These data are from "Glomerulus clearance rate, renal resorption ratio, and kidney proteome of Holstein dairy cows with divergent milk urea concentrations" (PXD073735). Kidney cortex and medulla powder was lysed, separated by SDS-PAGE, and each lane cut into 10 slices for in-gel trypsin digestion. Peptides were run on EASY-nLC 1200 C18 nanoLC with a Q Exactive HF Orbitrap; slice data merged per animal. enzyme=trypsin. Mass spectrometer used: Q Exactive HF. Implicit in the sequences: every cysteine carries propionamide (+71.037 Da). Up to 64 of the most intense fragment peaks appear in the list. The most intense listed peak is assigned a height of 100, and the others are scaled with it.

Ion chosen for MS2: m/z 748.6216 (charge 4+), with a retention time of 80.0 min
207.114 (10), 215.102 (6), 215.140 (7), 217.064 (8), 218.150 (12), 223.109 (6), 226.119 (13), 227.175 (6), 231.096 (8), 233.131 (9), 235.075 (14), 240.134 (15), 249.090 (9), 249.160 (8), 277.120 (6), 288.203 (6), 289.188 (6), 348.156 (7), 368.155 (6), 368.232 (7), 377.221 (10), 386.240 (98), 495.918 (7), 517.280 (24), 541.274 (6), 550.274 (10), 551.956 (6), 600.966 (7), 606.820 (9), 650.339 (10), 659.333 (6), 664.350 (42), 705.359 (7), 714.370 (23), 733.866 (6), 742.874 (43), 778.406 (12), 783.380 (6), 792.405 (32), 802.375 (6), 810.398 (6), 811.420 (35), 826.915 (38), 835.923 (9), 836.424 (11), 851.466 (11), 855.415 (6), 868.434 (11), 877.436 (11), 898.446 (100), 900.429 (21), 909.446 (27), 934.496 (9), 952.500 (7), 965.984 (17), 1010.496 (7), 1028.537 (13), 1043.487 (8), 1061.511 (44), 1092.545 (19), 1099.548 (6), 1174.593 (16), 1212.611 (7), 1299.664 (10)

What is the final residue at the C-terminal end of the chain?
Residue: lysine (K).

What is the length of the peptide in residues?
26 amino acid residues.

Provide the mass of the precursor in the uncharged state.
2990.457 Da, i.e. (m/z − 1.00728) × 4.

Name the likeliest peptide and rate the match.
TEHKLEITM[+15.9949]LSQGVSM[+15.9949]LYSFFMPAAK (high, 99%)

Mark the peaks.
y2 +AK	218.150
y3 +A	289.188
y4 +P	386.240
y5 +M	517.280
y6 +F	664.350
y7 +F	811.420
y8 +S	898.446
y9 +Y	1061.511
y10 +L	1174.593
b2 +TE	231.096
b3 +H	368.155
b7	851.466
b8 +T	952.500
b9 +M[+15.9949]	1099.548
b9^2	550.274
b10 +L	1212.611
b10^2	606.820
b11 +S	1299.664
b11^2	650.339
b12^2 +Q	714.370
b13^2 +G	742.874
b14^2 +V	792.405
b15^2 +S	835.923
b16^2 +M[+15.9949]	909.446
b17^2 +L	965.984
y4-H2O	368.232
y9-H2O	1043.487
b8-H2O	934.496
b9-H2O^2	541.274
b12-H2O^2	705.359
b13-H2O^2	733.866
b15-H2O^2	826.915
b16-H2O^2	900.429
internal-IT	215.140
internal-SM[+15.9949]-H2O	217.064
internal-SM[+15.9949]	235.075
internal-PAA	240.134
internal-TM[+15.9949]	249.090
b15^2 M+1	836.424

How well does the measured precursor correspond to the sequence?
Using the theoretical m/z of 748.6221, one obtains an error of -0.6 ppm.

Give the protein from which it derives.
Ubiquitin-like modifier-activating enzyme 1 (UBA1, A3KMV5), residues 981 to 1006.

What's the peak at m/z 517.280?
That peak, m/z 517.280, is y5: the last 5 residues (MPAAK), charge 1+.